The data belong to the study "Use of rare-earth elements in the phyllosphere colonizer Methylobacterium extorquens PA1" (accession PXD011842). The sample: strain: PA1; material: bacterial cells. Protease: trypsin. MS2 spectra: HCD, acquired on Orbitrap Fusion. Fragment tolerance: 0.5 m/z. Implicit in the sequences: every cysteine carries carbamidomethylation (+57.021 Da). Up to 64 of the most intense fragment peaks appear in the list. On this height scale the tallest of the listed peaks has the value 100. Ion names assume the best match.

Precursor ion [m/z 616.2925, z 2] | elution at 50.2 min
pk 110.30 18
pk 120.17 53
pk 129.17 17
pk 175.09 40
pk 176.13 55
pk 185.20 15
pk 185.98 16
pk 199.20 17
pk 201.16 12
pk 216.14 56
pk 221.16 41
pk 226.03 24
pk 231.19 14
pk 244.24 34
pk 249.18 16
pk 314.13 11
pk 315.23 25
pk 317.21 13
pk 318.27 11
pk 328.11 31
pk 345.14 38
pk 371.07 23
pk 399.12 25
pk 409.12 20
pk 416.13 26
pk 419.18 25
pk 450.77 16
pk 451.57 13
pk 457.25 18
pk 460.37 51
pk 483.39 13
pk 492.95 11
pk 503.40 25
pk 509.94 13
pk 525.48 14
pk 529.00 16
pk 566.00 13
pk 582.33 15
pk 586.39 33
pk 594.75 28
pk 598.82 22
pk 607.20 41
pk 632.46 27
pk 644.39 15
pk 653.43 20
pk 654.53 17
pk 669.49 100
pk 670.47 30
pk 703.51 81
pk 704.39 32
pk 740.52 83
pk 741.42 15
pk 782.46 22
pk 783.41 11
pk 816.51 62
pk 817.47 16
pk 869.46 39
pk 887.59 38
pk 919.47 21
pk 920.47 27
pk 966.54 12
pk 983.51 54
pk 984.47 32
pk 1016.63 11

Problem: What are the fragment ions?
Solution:
175.09  y1
419.18  y3
582.33  y4
669.49  y5
740.52  y6
869.46  y7
983.51  y8
249.18  b2
966.54  y8-NH3
231.19  b2-H2O
345.14  b3-H2O
632.46  b6-H2O
221.16  a2
607.20  precursor-H2O++
670.47  y5 M+1
741.42  y6 M+1
984.47  y8 M+1

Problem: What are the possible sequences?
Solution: FTNEASYLMR
Posterior probability: 0.99

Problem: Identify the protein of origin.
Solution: Formate dehydrogenase alpha subunit (Tat pathway signal) (fdh3A, A0A1P8QL43), residues 174 to 183 (other genes whose proteins hold it: 1).

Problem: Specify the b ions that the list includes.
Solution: b2.